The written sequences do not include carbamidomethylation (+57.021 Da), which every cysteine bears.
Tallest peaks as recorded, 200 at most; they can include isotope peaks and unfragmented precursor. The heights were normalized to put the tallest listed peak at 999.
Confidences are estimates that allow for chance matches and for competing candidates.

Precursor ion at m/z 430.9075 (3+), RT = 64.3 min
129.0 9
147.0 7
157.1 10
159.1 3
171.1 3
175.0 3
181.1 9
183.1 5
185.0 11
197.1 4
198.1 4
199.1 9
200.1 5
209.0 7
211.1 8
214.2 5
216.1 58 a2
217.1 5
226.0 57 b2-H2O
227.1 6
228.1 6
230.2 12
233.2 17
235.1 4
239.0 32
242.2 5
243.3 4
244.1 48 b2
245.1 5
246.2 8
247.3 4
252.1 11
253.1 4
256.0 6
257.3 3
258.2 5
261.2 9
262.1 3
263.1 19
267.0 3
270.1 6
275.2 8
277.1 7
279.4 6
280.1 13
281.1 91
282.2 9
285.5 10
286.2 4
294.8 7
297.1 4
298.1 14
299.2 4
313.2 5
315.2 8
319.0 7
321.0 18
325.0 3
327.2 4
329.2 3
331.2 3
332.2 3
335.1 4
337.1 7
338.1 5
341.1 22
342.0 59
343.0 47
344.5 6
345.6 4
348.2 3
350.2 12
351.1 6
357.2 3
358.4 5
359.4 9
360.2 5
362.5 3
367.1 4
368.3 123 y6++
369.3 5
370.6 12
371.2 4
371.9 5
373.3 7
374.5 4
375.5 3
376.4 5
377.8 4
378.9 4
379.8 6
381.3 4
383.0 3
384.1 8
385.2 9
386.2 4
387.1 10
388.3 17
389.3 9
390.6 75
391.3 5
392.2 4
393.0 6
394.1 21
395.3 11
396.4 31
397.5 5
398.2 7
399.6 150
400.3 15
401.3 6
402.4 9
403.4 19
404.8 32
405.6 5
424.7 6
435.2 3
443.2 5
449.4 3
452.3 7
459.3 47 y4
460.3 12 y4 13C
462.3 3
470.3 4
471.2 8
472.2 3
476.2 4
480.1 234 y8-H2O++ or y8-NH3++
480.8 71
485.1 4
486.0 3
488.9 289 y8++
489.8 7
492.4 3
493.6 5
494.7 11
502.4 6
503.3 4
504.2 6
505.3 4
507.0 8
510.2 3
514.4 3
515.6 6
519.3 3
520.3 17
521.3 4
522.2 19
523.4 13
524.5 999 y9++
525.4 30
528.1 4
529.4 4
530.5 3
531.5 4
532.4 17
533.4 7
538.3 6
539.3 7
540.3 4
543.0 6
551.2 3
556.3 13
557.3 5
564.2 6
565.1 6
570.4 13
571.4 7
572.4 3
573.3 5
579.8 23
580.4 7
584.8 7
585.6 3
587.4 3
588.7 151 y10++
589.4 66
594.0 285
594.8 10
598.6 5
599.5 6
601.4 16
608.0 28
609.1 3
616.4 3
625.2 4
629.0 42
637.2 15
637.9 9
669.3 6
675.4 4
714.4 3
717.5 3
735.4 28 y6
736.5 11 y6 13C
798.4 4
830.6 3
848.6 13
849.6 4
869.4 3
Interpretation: NEAQIFEALKK
Confidence: 99%
PTMs: none
Formula: C58H95N15O18
Theoretical neutral mass: 1289.6980 Da
Error: +2.1 ppm
Share of listed intensity explained: 48%
Bond coverage: 5 of 10
Protein: Protein p97 cilium adhesin (P97, Q601L9)
Position in protein: 709-719
Residues the ladder does not order: Q4-I5, F6-E7, A8-K11

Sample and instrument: Species in the dataset: Mesomycoplasma hyopneumoniae 232 and Mycoplasma feriruminatoris. The sample: strain: 232; material: cells; medium: Hayflick medium without glucose with 0.5% sodium pyruvate; time: 48 h growth. Cleaved with trypsin. For these measurements the instrument was LTQ Orbitrap Velos and fragmentation was done by CID. Fragment masses are of low resolution, good to about 0.5 m/z.